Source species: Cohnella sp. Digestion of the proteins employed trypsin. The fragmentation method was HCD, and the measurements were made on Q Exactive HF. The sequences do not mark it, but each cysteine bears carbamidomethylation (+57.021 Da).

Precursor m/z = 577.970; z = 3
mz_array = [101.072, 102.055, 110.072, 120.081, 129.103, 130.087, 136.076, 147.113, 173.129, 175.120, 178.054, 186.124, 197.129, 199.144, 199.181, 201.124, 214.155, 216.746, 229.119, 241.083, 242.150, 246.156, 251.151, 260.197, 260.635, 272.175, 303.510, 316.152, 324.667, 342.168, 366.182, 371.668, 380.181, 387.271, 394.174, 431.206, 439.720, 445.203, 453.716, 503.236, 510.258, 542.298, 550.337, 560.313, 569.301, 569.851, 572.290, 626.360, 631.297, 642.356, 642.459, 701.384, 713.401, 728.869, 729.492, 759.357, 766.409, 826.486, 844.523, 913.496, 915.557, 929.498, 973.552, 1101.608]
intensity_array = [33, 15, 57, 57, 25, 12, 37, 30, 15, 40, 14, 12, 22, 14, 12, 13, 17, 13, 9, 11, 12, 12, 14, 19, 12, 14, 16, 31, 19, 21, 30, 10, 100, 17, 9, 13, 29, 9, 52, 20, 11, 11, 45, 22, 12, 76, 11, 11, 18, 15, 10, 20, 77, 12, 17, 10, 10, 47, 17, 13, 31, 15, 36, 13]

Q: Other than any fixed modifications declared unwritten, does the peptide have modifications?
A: Negative.

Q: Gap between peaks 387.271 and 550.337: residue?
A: Taking the difference yields 163.066, in agreement with tyrosine (Y), residue mass 163.063.

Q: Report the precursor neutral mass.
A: It comes to 1730.888 Da, via (m/z − 1.00728) × 3.

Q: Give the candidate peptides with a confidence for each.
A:
1) HLDHQQFLYYVIR - 0.99

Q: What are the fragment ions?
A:
ion	m/z
b6++	380.181
y5	713.401
immonium H	110.072
immonium F	120.081
b7++	453.716
y6	826.486
y4	550.337
y1	175.120
immonium Y	136.076
y7	973.552
immonium Q	101.072
b5++	316.152
b3	366.182
b4	503.236
b5	631.297
y3	387.271
b2	251.151
y8	1101.608
int. LD-CO	201.124
b8++	510.258
precursor-NH3+++	572.290
b6-NH3++	371.668
b6	759.357
int. LD	229.119
b7-NH3++	445.203

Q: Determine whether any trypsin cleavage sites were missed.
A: None present.

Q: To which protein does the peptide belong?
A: Sporulation protein YhbH (yhbH, A0ABT6TD60, Cohnella hashimotonis), residues 349 to 361.